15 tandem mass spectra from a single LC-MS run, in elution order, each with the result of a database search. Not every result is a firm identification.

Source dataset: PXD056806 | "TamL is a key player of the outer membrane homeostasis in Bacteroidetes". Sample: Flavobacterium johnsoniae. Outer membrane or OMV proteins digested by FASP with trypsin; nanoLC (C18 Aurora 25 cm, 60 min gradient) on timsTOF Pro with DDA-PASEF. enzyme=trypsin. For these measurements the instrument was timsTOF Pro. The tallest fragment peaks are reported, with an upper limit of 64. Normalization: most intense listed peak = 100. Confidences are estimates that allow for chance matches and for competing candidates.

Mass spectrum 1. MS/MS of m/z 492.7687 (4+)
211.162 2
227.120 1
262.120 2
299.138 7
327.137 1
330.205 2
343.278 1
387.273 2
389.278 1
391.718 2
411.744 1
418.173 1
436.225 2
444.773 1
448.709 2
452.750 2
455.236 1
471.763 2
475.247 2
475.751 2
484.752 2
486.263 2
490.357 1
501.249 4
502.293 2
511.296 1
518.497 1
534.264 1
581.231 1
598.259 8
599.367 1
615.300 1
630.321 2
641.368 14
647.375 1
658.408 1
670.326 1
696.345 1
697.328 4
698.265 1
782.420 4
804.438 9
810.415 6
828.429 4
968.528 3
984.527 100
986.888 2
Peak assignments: no assignments
Candidate: unknown

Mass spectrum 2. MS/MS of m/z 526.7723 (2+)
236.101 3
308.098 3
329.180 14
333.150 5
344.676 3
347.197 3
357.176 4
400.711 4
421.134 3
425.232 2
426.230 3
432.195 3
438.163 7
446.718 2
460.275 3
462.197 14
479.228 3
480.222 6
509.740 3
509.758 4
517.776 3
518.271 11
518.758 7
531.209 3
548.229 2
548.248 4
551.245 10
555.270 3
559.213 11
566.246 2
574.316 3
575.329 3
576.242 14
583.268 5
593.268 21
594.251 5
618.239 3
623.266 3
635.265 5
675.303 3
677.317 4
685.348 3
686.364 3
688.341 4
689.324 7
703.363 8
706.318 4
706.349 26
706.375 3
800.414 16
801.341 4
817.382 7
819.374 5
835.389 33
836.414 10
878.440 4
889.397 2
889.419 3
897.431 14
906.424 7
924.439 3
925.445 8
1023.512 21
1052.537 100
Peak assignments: no assignments
Candidate: not identified

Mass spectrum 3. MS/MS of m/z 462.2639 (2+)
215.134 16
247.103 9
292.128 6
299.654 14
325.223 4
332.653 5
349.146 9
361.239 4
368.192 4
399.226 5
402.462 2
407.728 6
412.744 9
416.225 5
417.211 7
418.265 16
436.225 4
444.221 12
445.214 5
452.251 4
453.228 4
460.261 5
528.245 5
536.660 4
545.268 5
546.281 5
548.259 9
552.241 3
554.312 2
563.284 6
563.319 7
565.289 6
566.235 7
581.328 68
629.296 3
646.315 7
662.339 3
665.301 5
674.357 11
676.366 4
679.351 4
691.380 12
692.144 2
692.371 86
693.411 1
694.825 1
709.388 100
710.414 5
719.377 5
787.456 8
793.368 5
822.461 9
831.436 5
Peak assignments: y_3 +LTK = 361.239 | y_4 +G = 418.265 | y_5 +Y = 581.328 | y_6 +Q = 709.388 | y_7 +I = 822.461 | b_5 = 563.284 | b_6 +L = 676.366 | y_5-H2O = 563.319 | y_6-H2O = 691.380 | b_5-H2O = 545.268 | int. QY = 292.128
Candidate: TIQYGLTK [near certain]
Molecular formula: C42H70N10O13 | Termini: one end was not made by the enzyme

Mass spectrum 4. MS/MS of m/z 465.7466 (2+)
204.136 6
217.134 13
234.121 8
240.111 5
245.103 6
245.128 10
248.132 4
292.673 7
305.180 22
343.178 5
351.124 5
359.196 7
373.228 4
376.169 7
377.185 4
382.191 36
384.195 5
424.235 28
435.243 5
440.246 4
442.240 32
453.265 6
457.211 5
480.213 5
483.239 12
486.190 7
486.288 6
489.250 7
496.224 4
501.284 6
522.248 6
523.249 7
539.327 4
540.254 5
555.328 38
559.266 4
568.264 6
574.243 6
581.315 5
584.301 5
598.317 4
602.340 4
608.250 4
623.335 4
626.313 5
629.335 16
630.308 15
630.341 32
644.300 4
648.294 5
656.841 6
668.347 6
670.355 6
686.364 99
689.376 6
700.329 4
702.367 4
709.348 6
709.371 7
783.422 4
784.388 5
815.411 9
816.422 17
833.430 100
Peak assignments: y_2 +GK = 204.136 | y_3 +T = 305.180 | y_4 +H = 442.240 | y_5 +I = 555.328 | y_6 +M = 686.364 | y_7 +F = 833.430 | b_2 +PF = 245.128 | b_3 +M = 376.169 | b_4 +I = 489.250 | b_5 +H = 626.313 | b_7 +TG = 784.388 | y_4-H2O = 424.235 | y_6-H2O = 668.347 | y_7-H2O = 815.411 | y_7-NH3 = 816.422 | b_6-H2O = 709.348 | a_2 = 217.134 | a_5 = 598.317 | int. MIH = 382.191 | int. MIHT = 483.239
Candidate: PFMIHTGK [near certain]
Molecular formula: C43H67N11O10S | Termini: one end was not made by the enzyme

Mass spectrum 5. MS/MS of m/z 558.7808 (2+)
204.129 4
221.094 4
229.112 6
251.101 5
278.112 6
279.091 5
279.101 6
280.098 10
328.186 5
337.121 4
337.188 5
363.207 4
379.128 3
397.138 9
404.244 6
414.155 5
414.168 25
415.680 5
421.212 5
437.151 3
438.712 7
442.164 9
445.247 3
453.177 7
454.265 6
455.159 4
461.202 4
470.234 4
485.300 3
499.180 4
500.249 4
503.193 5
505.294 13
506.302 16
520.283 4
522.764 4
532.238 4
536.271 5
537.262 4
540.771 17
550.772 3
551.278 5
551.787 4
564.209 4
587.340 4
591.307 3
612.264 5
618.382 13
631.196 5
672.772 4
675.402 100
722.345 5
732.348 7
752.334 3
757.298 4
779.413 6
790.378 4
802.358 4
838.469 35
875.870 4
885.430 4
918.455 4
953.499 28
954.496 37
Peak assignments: y_4 = 404.244 | y_5 +T = 505.294 | y_6 +L = 618.382 | y_7 +G = 675.402 | y_8 +Y = 838.469 | y_9 +N(+0.98) = 953.499 | b_2 +YN(+0.98) = 279.101 | b_3 +Y = 442.164 | b_4 +G = 499.180 | b_5 +L = 612.264 | a_2 = 251.101 | a_3 = 414.168
Candidate: YN(+0.98)YGLTTVGK [near certain]
Molecular formula: C51H77N11O17

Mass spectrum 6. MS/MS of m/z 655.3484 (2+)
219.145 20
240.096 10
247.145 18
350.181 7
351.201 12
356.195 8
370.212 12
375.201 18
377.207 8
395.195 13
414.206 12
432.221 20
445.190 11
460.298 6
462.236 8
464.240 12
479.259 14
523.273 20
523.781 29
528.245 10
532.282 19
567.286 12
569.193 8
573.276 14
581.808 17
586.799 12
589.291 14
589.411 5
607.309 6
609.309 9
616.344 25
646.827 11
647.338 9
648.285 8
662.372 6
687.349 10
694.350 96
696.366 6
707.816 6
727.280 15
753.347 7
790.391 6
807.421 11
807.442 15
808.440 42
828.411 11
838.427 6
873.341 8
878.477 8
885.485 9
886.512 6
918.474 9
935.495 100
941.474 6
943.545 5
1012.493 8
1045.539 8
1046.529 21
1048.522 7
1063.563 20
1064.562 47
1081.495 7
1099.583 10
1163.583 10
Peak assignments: y_3 +GFK = 351.201 | y_4 +Q = 479.259 | y_5 +Q = 607.309 | y_6 +S = 694.350 | y_7 +I = 807.442 | y_8 +A = 878.477 | y_9 +G = 935.495 | y_10 +Q = 1063.563 | y_10 2+ = 532.282 | y_11 2+ +V = 581.808 | b_2 +FV = 247.145 | b_3 +Q = 375.201 | b_4 +G = 432.221 | b_6 +AI = 616.344 | b_11 = 1163.583 | y_4-NH3 = 462.236 | y_9-NH3 = 918.474 | y_10-H2O = 1045.539 | y_10-NH3 = 1046.529 | y_10-H2O 2+ = 523.273 | b_4-H2O = 414.206 | b_9-H2O = 941.474 | a_2 = 219.145 | prec-NH3 2+ = 646.827 | int. VQGA = 356.195
Candidate: FVQGAISQQGFK [near certain]
Molecular formula: C60H92N16O17 | Termini: one end was not made by the enzyme

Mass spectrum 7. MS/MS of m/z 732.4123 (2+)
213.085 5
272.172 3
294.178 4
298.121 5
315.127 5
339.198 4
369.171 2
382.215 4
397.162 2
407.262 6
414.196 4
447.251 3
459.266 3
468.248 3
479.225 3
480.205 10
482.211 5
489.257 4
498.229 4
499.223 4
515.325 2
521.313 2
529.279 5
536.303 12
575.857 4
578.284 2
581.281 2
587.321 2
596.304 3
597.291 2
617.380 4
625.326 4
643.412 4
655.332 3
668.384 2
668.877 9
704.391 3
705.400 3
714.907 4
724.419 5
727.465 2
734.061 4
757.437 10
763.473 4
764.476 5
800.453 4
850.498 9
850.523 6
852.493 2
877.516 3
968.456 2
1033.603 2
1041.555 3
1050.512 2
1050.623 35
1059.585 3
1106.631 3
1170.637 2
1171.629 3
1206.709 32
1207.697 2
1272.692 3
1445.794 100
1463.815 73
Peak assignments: y_2 +FK = 294.178 | y_3 +L = 407.262 | y_4 +E = 536.303 | y_6 +KV = 763.473 | y_7 +S = 850.498 | y_9 +TV = 1050.623 | y_11 +GV = 1206.709 | y_12 2+ +E = 668.384 | b_3 +QEG = 315.127 | b_4 +V = 414.196 | b_10 2+ = 529.279 | b_11 +L = 1170.637 | y_9-NH3 = 1033.603 | b_5-NH3 = 498.229 | b_6-H2O = 596.304 | b_6-NH3 = 597.291
Candidate: QEGVTVSKVELFK [near certain]
Molecular formula: C66H110N16O21 | Organism: Flavobacterium johnsoniae | Termini: one end was not made by the enzyme

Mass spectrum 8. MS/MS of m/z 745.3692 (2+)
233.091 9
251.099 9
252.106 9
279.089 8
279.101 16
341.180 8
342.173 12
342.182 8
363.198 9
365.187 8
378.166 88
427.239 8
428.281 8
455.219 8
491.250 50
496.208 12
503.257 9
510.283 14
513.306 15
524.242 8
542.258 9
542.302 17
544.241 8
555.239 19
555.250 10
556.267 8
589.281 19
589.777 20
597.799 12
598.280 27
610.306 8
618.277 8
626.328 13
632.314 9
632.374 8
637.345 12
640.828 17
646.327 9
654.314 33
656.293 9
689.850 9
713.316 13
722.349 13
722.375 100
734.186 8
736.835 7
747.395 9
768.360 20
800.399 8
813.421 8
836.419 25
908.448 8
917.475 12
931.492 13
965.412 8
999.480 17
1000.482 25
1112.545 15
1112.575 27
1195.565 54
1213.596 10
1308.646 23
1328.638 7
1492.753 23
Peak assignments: y_6 = 722.375 | y_7 +N = 836.419 | y_8 +Y = 999.480 | y_9 +L = 1112.575 | b_2 +YD = 279.101 | b_3 +V = 378.166 | b_4 +L = 491.250 | b_5 +Y = 654.314 | b_6 +N = 768.360 | b_10 = 1195.565 | b_10 2+ = 598.280 | b_11 +L = 1308.646 | y_10-NH3 2+ = 597.799 | b_10-H2O 2+ = 589.281 | b_10-NH3 2+ = 589.777 | a_2 = 251.099 | int. PDK = 341.180
Candidate: YDVLYNPDKSLY [near certain]
Molecular formula: C70H100N14O22 | Organism: Flavobacterium johnsoniae | Termini: one end was not made by the enzyme

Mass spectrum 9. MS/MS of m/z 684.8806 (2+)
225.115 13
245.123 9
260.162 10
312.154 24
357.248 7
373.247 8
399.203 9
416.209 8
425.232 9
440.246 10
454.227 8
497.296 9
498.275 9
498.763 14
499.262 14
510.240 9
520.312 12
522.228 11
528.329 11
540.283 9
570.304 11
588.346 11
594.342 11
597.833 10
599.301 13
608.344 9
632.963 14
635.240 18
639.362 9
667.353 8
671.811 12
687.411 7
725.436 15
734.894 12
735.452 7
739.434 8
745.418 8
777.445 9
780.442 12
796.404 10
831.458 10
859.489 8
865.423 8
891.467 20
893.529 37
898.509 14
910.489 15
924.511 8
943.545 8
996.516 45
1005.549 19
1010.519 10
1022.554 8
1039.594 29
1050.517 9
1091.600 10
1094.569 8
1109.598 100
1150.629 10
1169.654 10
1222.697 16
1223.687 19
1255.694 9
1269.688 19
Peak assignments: y_2 +IQ = 260.162 | y_3 +I = 373.247 | y_9 = 1039.594 | y_11 +TE = 1269.688 | b_9 = 996.516 | b_9 2+ = 498.763 | b_10 +I = 1109.598 | b_11 +I = 1222.697 | y_9-NH3 = 1022.554 | y_10-H2O = 1150.629 | b_3-H2O = 312.154 | b_8-H2O = 865.423 | b_10-H2O = 1091.600 | b_9 2+ M+1 = 499.262
Candidate: VTEPAFHTLIIQ [likely]

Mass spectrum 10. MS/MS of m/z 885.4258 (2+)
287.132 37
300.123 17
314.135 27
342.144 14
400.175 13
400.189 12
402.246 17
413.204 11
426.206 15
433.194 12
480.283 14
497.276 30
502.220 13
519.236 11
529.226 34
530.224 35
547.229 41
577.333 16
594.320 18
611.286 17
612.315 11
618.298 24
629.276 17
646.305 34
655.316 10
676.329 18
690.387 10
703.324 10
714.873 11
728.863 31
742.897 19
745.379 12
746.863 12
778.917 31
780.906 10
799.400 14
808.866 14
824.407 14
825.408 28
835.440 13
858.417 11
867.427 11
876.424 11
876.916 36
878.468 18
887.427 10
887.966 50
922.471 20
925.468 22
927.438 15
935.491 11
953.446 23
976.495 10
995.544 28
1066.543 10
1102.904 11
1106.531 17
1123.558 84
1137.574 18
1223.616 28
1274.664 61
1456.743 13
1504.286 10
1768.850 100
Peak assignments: y_3 +LNR = 402.246 | y_6 +M(+15.99)QF = 824.407 | y_7 +E = 953.446 | y_8 +L = 1066.543 | y_9 +G = 1123.558 | y_11 2+ +EV = 676.329 | b_5 = 547.229 | b_6 +V = 646.305 | b_7 +G = 703.324 | y_9-NH3 = 1106.531 | y_14-H2O 2+ = 825.408 | b_3-NH3 = 300.123 | b_5-H2O = 529.226 | b_6-NH3 = 629.276 | b_9-H2O = 927.438 | prec-NH3 2+ = 876.424 | prec = 1768.850 | b_5-H2O M+1 = 530.224
Candidate: TNTTEVGLEM(+15.99)QFLNR as its M+1 isotope [long shot]

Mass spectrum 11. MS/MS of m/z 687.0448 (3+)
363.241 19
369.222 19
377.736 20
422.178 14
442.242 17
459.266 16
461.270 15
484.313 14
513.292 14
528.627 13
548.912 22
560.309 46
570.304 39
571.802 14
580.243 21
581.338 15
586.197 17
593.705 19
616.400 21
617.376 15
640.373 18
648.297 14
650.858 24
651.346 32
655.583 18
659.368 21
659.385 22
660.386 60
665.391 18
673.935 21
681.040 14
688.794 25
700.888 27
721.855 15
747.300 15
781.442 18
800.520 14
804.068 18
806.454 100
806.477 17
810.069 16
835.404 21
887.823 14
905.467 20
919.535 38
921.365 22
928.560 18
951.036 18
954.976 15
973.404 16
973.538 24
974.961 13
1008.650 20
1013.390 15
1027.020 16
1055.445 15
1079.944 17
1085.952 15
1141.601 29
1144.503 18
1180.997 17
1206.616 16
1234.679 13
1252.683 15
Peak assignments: y_4 = 459.266 | y_5 +T = 560.309 | y_6 +V = 659.385 | y_7 +F = 806.454 | y_8 +L = 919.535 | y_11 +GDD = 1206.616 | b_6 = 640.373 | b_11 2+ = 570.304 | b_12 +L = 1252.683 | y_4-NH3 = 442.242 | y_13-H2O 2+ = 700.888 | b_12-H2O = 1234.679 | prec-NH3 3+ = 681.040 | y_6 M+1 = 660.386
Candidate: IGNKVQLVGDDLFVTNVAR as its M+1 isotope [likely]; IGN(+0.98)KVQLVGDDLFVTNVAR [long shot]; IGNKVQ(+0.98)LVGDDLFVTNVAR [long shot]
Organism: Flavobacterium johnsoniae

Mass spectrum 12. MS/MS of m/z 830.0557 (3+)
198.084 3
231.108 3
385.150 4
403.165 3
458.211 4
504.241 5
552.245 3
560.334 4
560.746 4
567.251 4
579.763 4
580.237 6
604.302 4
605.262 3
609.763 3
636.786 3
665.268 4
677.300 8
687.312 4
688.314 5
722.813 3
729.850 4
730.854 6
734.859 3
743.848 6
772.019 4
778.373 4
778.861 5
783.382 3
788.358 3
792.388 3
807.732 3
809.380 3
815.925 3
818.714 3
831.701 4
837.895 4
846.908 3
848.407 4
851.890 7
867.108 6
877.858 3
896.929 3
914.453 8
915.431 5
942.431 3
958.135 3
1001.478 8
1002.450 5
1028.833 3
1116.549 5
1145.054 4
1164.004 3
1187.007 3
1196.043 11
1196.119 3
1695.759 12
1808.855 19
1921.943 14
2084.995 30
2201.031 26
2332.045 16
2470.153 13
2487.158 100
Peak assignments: y_4 = 504.241 | y_7 +FYT = 915.431 | y_7 2+ = 458.211 | y_8 +S = 1002.450 | y_18 = 2201.031 | y_19 +M = 2332.045 | b_4 = 403.165 | b_7 +YLI = 792.388 | b_10 2+ +NDH = 579.763 | b_11 2+ +N = 636.786 | b_12 2+ +T = 687.312 | b_13 2+ +L = 743.848 | b_16 2+ +SFY = 942.431 | b_4-H2O = 385.150 | b_13-H2O 2+ = 734.859 | b_14-H2O 2+ = 778.373 | b_14-NH3 2+ = 778.861 | b_15-H2O 2+ = 851.890
Candidate: VGMDYLINDHNTLSFYTNQN(+0.98)K [long shot]; VGMDYLINDHNTLSFYTN(+0.98)QNK [long shot]; VGMDYLINDHNTLSFYTNQ(+0.98)NK [long shot]; VGMDYLINDHNTLSFYTNQNK as its M+1 isotope [long shot]

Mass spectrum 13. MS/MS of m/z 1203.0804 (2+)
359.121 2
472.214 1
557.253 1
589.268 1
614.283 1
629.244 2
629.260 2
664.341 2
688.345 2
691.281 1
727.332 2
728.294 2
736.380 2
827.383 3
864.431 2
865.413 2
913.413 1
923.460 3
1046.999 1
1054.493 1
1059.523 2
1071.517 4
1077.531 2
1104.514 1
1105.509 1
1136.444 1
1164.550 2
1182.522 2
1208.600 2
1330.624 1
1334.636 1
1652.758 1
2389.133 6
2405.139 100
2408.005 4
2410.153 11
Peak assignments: y_5 = 664.341 | y_7 +EA = 864.431 | y_9 +NV = 1077.531 | y_11 +EQ = 1334.636 | b_5 = 557.253 | b_6 +G = 614.283 | b_8 +NV = 827.383 | b_10 +LM = 1071.517 | y_9-H2O = 1059.523 | b_9-NH3 = 923.460 | b_10-NH3 = 1054.493 | b_15-H2O = 1652.758 | prec = 2405.139
Candidate: VVDQN(+0.98)GNVLMEQNVEANDIFR [likely]; VVDQ(+0.98)NGNVLMEQNVEANDIFR [long shot]
Organism: Flavobacterium johnsoniae

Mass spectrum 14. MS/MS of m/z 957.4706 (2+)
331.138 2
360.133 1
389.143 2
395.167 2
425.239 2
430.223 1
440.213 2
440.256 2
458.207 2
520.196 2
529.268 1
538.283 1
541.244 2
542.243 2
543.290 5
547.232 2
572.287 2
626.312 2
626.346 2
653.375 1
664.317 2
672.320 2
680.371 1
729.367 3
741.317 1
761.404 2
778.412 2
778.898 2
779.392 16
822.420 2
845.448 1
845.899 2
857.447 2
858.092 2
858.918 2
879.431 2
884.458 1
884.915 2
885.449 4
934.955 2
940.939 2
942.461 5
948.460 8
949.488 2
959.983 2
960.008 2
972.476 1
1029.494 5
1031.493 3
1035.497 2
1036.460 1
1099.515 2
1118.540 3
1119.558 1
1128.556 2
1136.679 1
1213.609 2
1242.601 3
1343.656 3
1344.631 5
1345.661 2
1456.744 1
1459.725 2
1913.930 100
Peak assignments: y_4 = 538.283 | y_7 +PGS = 779.392 | y_8 +Y = 942.461 | y_9 +S = 1029.494 | y_10 +V = 1128.556 | y_11 +N = 1242.601 | y_12 +T = 1343.656 | y_12 2+ = 672.320 | y_13 +L = 1456.744 | y_14 2+ +V = 778.412 | b_4 = 458.207 | b_8 = 885.449 | b_9 +S = 972.476 | y_6-H2O = 664.317 | a_3 = 331.138 | prec-H2O 2+ = 948.460 | prec = 1913.930
Candidate: GN(+0.98)WVLTNVSYPGSDYIK [very likely]
Molecular formula: C88H128N20O28 | Organism: Flavobacterium johnsoniae

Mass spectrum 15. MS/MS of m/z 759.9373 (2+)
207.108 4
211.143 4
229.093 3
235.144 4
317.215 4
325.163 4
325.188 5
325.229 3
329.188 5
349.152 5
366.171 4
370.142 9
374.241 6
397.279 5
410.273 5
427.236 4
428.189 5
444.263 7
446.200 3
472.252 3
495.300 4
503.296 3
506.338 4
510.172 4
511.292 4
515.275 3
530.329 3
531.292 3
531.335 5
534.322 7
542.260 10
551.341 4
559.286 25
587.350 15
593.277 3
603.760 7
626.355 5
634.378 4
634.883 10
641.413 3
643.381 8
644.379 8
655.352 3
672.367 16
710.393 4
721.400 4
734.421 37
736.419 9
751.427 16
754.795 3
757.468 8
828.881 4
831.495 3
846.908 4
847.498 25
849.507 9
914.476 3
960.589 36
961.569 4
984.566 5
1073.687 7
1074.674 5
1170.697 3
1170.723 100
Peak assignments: y_3 +LGK = 317.215 | y_4 +G = 374.241 | y_6 +GV = 530.329 | y_7 +G = 587.350 | y_8 +F = 734.421 | y_9 +I = 847.498 | y_10 +L = 960.589 | y_11 +L = 1073.687 | y_12 +P = 1170.723 | b_3 +SFN = 349.152 | b_4 +P = 446.200 | b_5 +L = 559.286 | b_6 +L = 672.367 | y_13-NH3 2+ = 634.378 | b_4-H2O = 428.189 | b_5-NH3 = 542.260 | b_6-NH3 = 655.352 | a_5 = 531.292 | a_6 = 644.379 | prec-NH3 2+ = 751.427 | int. PL = 211.143 | int. NPL = 325.188 | int. FNPL = 472.252
Candidate: SFNPLLIFGGVGLGK [near certain]
Molecular formula: C73H115N17O18 | Organism: Flavobacterium johnsoniae | Termini: one end was not made by the enzyme